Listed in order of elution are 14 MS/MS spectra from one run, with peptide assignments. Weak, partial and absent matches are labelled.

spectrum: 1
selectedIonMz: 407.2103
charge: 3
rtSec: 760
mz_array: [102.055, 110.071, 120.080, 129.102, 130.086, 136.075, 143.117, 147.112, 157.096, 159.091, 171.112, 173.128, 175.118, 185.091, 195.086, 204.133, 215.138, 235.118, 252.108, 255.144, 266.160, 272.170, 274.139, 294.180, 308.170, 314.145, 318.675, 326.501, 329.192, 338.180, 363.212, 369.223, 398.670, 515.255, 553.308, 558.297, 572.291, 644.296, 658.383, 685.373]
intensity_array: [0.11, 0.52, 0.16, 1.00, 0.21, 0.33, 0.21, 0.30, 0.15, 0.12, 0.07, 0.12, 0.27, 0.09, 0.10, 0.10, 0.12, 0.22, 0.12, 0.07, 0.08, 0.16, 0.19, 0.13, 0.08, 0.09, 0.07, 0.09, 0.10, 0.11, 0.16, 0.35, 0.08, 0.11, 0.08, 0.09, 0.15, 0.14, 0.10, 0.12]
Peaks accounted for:
- 175.118: y1 +R
- 272.170: y2 +P
- 235.118: b2 +HP
- 274.139: b6 2+
- 255.144: y2-NH3
- 110.071: imm H
Best candidate: HPSPAGSSNLPR
Confidence: 60%

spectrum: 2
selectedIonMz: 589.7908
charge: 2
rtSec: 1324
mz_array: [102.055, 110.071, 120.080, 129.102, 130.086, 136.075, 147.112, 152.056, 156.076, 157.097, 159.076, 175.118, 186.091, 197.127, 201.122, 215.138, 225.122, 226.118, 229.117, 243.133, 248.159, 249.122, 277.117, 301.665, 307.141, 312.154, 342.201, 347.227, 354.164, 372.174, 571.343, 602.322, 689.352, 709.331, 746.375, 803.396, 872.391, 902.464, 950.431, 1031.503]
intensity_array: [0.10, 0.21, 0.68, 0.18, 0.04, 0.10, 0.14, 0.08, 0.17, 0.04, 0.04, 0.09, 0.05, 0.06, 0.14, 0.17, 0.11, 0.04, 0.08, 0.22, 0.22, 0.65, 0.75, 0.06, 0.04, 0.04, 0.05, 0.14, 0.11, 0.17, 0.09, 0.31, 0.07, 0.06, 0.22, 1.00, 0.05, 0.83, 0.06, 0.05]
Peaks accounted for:
- 175.118: y1 +R
- 602.322: y5
- 301.665: y5 2+
- 689.352: y6 +S
- 746.375: y7 +G
- 803.396: y8 +G
- 902.464: y9 +V
- 1031.503: y10 +E
- 277.117: b2 +FE
- 249.122: a2
- 129.102: int VG-CO
- 157.097: int VG
- 201.122: int EV-CO
- 226.118: int PQ
- 229.117: int EV
- 102.055: imm E
- 120.080: imm F
Best candidate: FEVGGSPQTTR
Confidence: 99%
Modifications: none; Precursor mass error: -4.8 ppm; Cleavages seen: 7 of 10

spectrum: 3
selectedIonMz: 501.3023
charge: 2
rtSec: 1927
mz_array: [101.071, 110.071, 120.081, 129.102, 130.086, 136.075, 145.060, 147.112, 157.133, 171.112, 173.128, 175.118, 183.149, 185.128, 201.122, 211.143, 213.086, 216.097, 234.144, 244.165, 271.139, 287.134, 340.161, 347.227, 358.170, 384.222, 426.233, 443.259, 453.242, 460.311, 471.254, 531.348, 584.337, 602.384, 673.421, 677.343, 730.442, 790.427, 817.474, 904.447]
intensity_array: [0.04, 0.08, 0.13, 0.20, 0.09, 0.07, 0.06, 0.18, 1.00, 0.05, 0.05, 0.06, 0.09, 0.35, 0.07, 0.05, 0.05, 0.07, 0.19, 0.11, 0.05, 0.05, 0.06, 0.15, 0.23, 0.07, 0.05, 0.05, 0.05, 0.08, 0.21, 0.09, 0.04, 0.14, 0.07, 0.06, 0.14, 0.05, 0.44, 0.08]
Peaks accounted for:
- 147.112: y1 +K
- 234.144: y2 +S
- 347.227: y3 +I
- 460.311: y4 +I
- 531.348: y5 +A
- 602.384: y6 +A
- 673.421: y7 +A
- 730.442: y8 +G
- 817.474: y9 +S
- 185.128: b2 +AL
- 471.254: b6
- 129.102: y1-H2O
- 130.086: y1-NH3
- 453.242: b6-H2O
- 157.133: a2
- 244.165: a3
- 443.259: a6
- 145.060: int SG
- 173.128: int LS-CO
- 201.122: int LS
- 216.097: int SGA
- 271.139: int GAAA
- 287.134: int SGAA
Best candidate: ALSGAAAIISK
Confidence: 99%
Modifications: none; Precursor mass error: -1.6 ppm; Cleavages seen: 9 of 10

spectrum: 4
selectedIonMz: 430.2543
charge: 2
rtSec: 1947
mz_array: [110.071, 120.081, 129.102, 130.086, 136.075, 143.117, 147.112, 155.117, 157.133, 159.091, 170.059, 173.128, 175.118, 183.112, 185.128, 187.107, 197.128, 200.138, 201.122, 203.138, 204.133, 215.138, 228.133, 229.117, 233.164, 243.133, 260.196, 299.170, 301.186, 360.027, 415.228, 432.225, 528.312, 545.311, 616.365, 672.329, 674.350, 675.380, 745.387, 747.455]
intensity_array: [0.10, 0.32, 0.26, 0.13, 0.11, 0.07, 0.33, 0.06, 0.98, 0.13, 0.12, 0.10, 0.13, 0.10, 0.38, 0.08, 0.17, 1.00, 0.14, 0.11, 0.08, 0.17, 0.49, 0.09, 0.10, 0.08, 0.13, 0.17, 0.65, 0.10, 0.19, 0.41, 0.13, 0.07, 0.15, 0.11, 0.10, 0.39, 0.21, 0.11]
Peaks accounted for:
- 147.112: y1 +K
- 204.133: y2 +G
- 301.186: y3 +P
- 415.228: y4 +N
- 528.312: y5 +L
- 675.380: y6 +F
- 185.128: b2 +AI
- 129.102: y1-H2O
- 130.086: y1-NH3
- 187.107: y2-NH3
- 157.133: a2
- 200.138: int LN-CO
- 228.133: int LN
- 120.081: imm F
Best candidate: AIFLNPGK
Confidence: 99%
Modifications: none; Precursor mass error: -2.7 ppm; Cleavages seen: 6 of 7

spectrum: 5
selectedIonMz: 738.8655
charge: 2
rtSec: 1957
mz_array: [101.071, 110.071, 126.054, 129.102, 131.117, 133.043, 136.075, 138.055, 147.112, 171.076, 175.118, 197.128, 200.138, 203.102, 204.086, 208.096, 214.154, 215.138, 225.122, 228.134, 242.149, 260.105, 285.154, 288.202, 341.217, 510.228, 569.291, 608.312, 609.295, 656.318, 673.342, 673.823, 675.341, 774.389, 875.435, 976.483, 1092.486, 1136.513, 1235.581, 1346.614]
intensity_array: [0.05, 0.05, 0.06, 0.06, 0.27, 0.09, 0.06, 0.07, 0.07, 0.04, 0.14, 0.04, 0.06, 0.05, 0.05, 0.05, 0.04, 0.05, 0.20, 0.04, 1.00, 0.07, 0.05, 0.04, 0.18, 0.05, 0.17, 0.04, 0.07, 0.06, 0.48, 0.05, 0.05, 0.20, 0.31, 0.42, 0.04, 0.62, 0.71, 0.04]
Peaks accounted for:
- 175.118: y1 +R
- 288.202: y2 +L
- 673.342: y5 +PC[+57.0215]Q
- 774.389: y6 +T
- 875.435: y7 +T
- 976.483: y8 +T
- 1136.513: y9 +C[+57.0215]
- 1235.581: y10 +V
- 242.149: b2 +IQ
- 341.217: b3 +V
- 656.318: y5-NH3
- 1346.614: y11-NH3
- 225.122: b2-NH3
- 214.154: a2
- 200.138: int QV-CO
- 203.102: int TT
- 228.134: int QV
- 260.105: int VC[+57.0215]
- 101.071: imm Q
- 133.043: imm C(cam)
Best candidate: IQVC[+57.0215]TTTPC[+57.0215]QLR
Confidence: 99%
Modifications: carbamidomethylation on C4 and carbamidomethylation on C9; Precursor mass error: -4.1 ppm; Cleavages seen: 8 of 11

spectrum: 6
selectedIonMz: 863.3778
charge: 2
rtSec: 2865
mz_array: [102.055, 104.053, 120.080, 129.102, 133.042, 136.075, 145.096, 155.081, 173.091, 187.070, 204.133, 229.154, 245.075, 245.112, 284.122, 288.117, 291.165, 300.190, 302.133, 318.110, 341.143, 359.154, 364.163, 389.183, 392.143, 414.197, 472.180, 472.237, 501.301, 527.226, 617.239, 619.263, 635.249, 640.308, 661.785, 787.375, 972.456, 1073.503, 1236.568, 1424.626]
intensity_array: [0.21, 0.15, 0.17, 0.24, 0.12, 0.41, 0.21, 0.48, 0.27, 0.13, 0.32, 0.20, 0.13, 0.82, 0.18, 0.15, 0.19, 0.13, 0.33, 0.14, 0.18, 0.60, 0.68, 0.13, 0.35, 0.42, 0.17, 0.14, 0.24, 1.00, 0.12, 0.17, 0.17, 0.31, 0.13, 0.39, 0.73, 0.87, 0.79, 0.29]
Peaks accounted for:
- 204.133: y2 +GK
- 364.163: y3 +C[+57.0215]
- 527.226: y4 +Y
- 640.308: y5 +I
- 787.375: y6 +F
- 972.456: y8 +GQ
- 1073.503: y9 +T
- 1236.568: y10 +Y
- 1424.626: y12 +GM
- 173.091: b2 +AT
- 302.133: b3 +E
- 359.154: b4 +G
- 129.102: y1-H2O
- 155.081: b2-H2O
- 284.122: b3-H2O
- 341.143: b4-H2O
- 472.180: b5-H2O
- 635.249: b6-H2O
- 145.096: a2
- 187.070: int EG
- 288.117: int TEG
- 318.110: int EGM
- 102.055: imm E
- 104.053: imm M
- 120.080: imm F
- 133.042: imm C(cam)
- 136.075: imm Y
Best candidate: ATEGMYTGQFIYC[+57.0215]GK
Confidence: 99%
Modifications: carbamidomethylation on C13; Precursor mass error: -7.4 ppm; Cleavages seen: 11 of 14

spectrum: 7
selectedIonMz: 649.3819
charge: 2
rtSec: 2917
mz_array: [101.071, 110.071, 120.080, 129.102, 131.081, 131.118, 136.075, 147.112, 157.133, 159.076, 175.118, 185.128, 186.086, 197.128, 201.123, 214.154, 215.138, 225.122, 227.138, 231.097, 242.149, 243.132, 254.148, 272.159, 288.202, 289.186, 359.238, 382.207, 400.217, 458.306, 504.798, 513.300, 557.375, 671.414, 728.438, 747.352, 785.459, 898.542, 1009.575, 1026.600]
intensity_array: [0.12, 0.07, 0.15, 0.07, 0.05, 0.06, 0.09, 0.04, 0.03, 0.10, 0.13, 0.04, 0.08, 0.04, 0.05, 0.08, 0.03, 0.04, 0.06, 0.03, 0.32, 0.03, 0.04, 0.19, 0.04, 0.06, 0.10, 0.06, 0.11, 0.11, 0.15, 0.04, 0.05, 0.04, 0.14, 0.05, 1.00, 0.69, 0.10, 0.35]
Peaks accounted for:
- 175.118: y1 +R
- 288.202: y2 +L
- 359.238: y3 +A
- 458.306: y4 +V
- 557.375: y5 +V
- 671.414: y6 +N
- 728.438: y7 +G
- 785.459: y8 +G
- 898.542: y9 +L
- 1026.600: y10 +Q
- 159.076: b2 +SA
- 272.159: b3 +I
- 400.217: b4 +Q
- 513.300: b5 +L
- 1009.575: y10-NH3
- 254.148: b3-H2O
- 382.207: b4-H2O
- 131.081: a2
- 157.133: int AI-CO
- 185.128: int AI
- 214.154: int IQ-CO
- 242.149: int IQ
- 101.071: imm Q
Best candidate: SAIQLGGNVVALR
Confidence: 99%
Modifications: none; Precursor mass error: -1.6 ppm; Cleavages seen: 11 of 12

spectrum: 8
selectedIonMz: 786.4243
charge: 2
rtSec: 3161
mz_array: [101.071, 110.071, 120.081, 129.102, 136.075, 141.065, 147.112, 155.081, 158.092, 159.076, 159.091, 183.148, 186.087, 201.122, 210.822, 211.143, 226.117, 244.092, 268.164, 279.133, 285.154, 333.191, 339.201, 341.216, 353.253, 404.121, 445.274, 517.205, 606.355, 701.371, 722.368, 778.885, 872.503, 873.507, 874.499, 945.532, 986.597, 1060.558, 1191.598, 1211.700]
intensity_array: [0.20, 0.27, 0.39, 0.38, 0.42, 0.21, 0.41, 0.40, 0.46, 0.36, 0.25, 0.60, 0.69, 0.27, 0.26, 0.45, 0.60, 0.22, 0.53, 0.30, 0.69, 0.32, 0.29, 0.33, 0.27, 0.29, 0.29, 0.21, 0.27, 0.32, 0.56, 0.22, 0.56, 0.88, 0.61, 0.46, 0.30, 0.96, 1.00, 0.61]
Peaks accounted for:
- 147.112: y1 +K
- 445.274: y4 +GQI
- 874.499: y8
- 945.532: y9 +A
- 1060.558: y10 +D
- 1191.598: y11 +M
- 701.371: y13 2+ +PL
- 268.164: b3 +IGP
- 129.102: y1-H2O
- 101.071: imm Q
Best candidate: IGPLMDASTIQGQIK
Confidence: 99%
Modifications: none; Precursor mass error: -3.1 ppm; Cleavages seen: 8 of 14

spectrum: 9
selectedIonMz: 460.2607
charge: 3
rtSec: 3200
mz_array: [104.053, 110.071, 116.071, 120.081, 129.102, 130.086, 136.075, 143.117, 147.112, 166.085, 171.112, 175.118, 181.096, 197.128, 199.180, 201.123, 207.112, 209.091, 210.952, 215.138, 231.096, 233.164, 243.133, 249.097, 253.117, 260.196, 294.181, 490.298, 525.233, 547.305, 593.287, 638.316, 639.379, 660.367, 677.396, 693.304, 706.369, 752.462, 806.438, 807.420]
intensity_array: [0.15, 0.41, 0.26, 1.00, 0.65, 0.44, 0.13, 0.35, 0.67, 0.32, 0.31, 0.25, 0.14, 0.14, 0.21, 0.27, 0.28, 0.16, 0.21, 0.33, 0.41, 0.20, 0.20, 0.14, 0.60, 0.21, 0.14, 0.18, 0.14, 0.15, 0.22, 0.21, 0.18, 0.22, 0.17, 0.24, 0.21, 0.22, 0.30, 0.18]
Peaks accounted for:
- 147.112: y1 +K
- 260.196: y2 +L
- 639.379: y5 +HEL
- 752.462: y6 +L
- 490.298: y9 2+ +GGI
- 171.112: b2 +LG
- 129.102: y1-H2O
- 130.086: y1-NH3
- 143.117: a2
- 110.071: imm H
Best candidate: LGGGDGGILHELLK
Confidence: 90%
Modifications: none; Precursor mass error: -1.0 ppm; Cleavages seen: 6 of 13

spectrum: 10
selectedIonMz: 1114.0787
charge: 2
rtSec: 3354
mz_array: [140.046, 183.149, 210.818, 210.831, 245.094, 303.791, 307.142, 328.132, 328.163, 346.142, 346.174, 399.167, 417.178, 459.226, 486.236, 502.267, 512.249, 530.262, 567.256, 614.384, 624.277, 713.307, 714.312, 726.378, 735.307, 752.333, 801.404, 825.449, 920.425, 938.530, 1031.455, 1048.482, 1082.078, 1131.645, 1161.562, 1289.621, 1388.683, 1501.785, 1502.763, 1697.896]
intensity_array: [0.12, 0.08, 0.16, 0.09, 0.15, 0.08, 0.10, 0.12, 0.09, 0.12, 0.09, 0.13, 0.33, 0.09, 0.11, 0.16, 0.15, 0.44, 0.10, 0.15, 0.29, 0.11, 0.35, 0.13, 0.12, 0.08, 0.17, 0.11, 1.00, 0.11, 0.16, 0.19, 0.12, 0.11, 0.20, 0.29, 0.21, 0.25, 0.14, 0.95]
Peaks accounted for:
- 307.142: y2 +C[+57.0215]K
- 567.256: y4 +PY
- 624.277: y5 +G
- 752.333: y6 +Q
- 920.425: y8 +PA
- 1048.482: y9 +Q
- 1161.562: y10 +I
- 1289.621: y11 +Q
- 735.307: y6-NH3
- 1031.455: y9-NH3
- 183.149: a2
Best candidate: IPMTAPVLNQIQPAQGPYC[+57.0215]K as its M+1 isotope
Confidence: 85%
Modifications: carbamidomethylation on C19; Cleavages seen: 8 of 19

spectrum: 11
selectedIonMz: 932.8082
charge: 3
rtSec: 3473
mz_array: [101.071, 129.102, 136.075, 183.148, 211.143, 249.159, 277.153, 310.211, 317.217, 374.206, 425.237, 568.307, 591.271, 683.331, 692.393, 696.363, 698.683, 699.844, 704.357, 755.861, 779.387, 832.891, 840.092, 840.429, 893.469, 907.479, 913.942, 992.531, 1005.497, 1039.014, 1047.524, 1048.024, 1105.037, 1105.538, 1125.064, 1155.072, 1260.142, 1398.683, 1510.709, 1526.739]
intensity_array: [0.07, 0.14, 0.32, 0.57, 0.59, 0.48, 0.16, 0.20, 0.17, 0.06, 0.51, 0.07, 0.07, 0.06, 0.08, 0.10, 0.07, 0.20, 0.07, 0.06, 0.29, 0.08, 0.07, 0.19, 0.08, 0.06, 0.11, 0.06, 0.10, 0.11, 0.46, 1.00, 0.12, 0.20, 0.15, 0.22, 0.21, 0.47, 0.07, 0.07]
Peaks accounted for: nothing assigned
Best candidate: no confident match

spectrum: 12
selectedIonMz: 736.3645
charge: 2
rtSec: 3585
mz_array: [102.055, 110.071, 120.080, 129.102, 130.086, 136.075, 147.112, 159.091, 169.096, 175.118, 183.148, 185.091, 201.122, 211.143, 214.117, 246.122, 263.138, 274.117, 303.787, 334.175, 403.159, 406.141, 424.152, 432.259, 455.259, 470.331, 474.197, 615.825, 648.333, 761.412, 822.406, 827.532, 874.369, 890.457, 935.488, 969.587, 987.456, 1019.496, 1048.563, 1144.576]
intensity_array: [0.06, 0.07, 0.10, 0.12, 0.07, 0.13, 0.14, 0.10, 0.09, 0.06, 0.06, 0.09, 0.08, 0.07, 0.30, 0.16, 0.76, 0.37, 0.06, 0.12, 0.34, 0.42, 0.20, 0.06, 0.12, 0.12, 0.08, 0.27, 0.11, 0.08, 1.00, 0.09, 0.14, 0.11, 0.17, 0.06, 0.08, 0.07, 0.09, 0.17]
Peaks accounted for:
- 175.118: y1 +R
- 822.406: y8
- 935.488: y9 +L
- 1048.563: y10 +L
- 424.152: b3 +EFM[+15.9949]
- 406.141: b3-H2O
- 102.055: a1
- 120.080: imm F
Best candidate: EFM[+15.9949]LLPTGASSFR
Confidence: 80%

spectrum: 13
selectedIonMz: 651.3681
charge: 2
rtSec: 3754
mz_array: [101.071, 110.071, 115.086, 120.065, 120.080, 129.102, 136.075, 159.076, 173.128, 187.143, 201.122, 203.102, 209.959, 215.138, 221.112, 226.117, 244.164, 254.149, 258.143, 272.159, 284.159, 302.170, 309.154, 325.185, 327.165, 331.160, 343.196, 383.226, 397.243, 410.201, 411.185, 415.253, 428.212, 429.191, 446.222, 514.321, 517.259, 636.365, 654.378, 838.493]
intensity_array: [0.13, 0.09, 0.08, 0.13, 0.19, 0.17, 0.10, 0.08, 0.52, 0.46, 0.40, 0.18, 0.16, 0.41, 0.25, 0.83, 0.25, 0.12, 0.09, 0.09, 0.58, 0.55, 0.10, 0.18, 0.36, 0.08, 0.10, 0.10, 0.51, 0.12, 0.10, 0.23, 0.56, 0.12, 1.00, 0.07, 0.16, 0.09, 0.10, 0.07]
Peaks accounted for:
- 120.065: y1 +T
- 221.112: y2 +T
- 446.222: y4 +PQ
- 517.259: y5 +A
- 201.122: b2 +SI
- 302.170: b3 +T
- 415.253: b4 +L
- 514.321: b5 +V
- 203.102: y2-H2O
- 331.160: y3-H2O
- 428.212: y4-H2O
- 284.159: b3-H2O
- 397.243: b4-H2O
- 654.378: b7-H2O
- 838.493: b9-H2O
- 173.128: a2
- 159.076: int GT
- 187.143: int IT-CO
- 215.138: int IT
- 226.117: int PQ
- 254.149: int GTL-H2O
- 258.143: int VGT
- 272.159: int GTL
- 309.154: int PQT-H2O
- 327.165: int PQT
- 343.196: int GTLA
- 383.226: int TLAP
- 101.071: imm Q
Best candidate: SITLVGTLAPQTT
Confidence: 99%
Modifications: none; Precursor mass error: -1.7 ppm; Cleavages seen: 8 of 12

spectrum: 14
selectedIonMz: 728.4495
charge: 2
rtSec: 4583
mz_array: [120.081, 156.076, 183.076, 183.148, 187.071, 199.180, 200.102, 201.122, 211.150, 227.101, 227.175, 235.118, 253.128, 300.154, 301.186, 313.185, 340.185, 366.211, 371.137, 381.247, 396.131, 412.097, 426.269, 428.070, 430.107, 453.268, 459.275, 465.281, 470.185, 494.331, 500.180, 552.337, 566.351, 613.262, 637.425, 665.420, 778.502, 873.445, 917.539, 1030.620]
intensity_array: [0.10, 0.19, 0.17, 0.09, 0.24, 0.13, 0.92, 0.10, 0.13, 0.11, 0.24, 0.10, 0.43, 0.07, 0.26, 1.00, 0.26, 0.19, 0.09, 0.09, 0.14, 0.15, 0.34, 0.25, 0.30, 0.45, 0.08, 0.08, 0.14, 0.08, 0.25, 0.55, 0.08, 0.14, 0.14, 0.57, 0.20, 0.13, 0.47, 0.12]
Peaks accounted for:
- 156.076: y1 +H
- 253.128: y2 +P
- 366.211: y3 +L
- 465.281: y4 +V
- 917.539: y8
- 459.275: y8 2+
- 1030.620: y9 +L
- 200.102: b2 +AQ
- 313.185: b3 +L
- 426.269: b4 +L
- 235.118: y2-H2O
- 183.076: b2-NH3
- 199.180: int LL-CO
- 227.175: int LL
- 340.185: int PLE
- 453.268: int LPLE
- 552.337: int PLEIV
- 665.420: int PLEIVL
Best candidate: AQLLLPLEIVLPH
Confidence: 99%
Modifications: none; Precursor mass error: -1.1 ppm; Cleavages seen: 8 of 12

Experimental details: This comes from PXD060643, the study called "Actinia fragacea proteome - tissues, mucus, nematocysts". organism=Actinia fragacea. SDT lysis with sonication (tissues homogenised), FASP with trypsin digestion, C18 desalting; nano-LC-MS/MS on PepMap C18 column, Q Exactive HF, positive mode, data-dependent top-15 acquisition. Conditions of this sample: extract: SDT buffer protein extract, trypsin digest. For digestion, trypsin was used. How were the spectra acquired? On Q Exactive HF, using HCD.